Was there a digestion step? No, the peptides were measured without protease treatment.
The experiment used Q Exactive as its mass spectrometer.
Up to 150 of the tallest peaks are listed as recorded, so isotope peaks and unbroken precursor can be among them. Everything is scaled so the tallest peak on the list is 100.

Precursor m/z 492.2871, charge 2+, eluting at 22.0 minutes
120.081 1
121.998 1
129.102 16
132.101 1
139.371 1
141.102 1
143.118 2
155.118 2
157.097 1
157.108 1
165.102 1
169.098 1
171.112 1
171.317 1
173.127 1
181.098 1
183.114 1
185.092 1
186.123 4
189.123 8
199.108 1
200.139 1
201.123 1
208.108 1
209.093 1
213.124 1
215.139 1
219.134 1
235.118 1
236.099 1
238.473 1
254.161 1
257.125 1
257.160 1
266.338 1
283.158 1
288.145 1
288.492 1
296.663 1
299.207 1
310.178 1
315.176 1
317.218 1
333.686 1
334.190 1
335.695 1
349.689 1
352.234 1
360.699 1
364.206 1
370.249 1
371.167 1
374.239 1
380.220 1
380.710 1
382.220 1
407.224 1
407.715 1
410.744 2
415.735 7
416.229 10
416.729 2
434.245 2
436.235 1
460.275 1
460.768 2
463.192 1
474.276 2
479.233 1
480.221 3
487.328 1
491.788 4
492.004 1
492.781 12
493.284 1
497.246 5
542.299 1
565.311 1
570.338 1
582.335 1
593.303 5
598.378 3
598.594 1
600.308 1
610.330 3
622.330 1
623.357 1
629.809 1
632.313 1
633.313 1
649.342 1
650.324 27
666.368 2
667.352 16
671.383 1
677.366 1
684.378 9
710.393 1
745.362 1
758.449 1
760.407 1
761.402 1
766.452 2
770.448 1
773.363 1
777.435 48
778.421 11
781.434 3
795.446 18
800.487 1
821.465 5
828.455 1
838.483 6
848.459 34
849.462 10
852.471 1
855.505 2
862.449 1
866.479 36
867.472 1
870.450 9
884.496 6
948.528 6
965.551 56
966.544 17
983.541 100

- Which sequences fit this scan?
  QPRDLGKAV
Probability: 0.99

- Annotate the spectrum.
  * 777.44 = b7-H2O
* 866.48 = b8
* 650.32 = b6-NH3
* 795.45 = b7
* 667.35 = b6
* 778.42 = b7-NH3
* 189.12 = y2
* 838.48 = y8-NH3
* 593.30 = b5-NH3
* 497.25 = b4
* 186.12 = GK internal
* 480.22 = b4-NH3
* 610.33 = b5
* 855.51 = y8
* 317.22 = y3
* 649.34 = b6-H2O
* 487.33 = y5
* 479.23 = b4-H2O
* 382.22 = b3
* 299.21 = y3-H2O
* 582.34 = a5
* 758.45 = y7
* 374.24 = y4
* 171.11 = y2-H2O
* 200.14 = KA internal
* 208.11 = b2-H2O
* 364.21 = b3-H2O
* 254.16 = PR internal
* 257.16 = GKA internal
* 209.09 = b2-NH3
* 296.66 = b5-H2O^2+